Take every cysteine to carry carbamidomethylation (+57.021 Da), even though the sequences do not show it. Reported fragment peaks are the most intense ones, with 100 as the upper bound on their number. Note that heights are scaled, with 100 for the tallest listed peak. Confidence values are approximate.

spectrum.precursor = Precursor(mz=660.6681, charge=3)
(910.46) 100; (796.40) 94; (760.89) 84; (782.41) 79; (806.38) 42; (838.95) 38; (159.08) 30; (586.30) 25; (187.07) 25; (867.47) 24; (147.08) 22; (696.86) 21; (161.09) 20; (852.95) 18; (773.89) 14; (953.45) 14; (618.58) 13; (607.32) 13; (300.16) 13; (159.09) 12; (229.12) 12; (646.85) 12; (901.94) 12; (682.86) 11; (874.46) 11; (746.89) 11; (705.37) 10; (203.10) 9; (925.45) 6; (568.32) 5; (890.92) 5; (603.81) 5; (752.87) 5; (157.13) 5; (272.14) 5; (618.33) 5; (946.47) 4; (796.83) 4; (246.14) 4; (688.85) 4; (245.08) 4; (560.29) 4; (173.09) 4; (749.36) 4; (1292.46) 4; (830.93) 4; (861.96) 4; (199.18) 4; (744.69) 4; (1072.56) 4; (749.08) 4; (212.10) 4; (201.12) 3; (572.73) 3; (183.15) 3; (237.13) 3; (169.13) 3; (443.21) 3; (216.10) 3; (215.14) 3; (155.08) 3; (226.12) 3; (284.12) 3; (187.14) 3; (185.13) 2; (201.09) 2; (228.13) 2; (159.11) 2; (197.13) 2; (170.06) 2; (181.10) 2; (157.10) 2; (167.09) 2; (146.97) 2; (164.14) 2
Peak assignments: 161.09 [y2 +AA], 272.14 [b2 +RD], 586.30 [b5 +ISN], 749.36 [b6 +Y], 806.38 [b7 +G], 953.45 [b8 +F], 603.81 [b10 2+ +PR], 696.86 [b12 2+ +SV], 760.89 [b13 2+ +Q], 796.40 [b14 2+ +A], 852.95 [b15 2+ +I], 910.46 [b16 2+ +D], 607.32 [y12-H2O 2+], 688.85 [y13-H2O 2+], 901.94 [b16-NH3 2+], 925.45 [a8], 157.13 [int(AI-CO)], 159.08 [int(DA-CO)], 185.13 [int(AI)], 187.07 [int(DA)], 201.12 [int(IS)], 228.13 [int(VQ)], 229.12 [int(DI)], 300.16 [int(AID)], 568.32 [int(PRSVQ)]
Best candidate: RDISNYGFPRSVQAIDAA (confidence 99%)
Modified residues: none | Precursor mass error: -1.8 ppm | Backbone bonds with an ion: 11 of 17 | From protein: Neutrophil collagenase (Mmp8, O70138) | Protein positions: 363-380 | Species: Mus musculus | Precursor neutral mass: 1978.982 Da | Order not shown by the fragments: R1-D2, I3-N5, P9-R10, S11-V12

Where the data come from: Which protease was used? None; the peptides were measured undigested. The spectra were recorded on Q Exactive.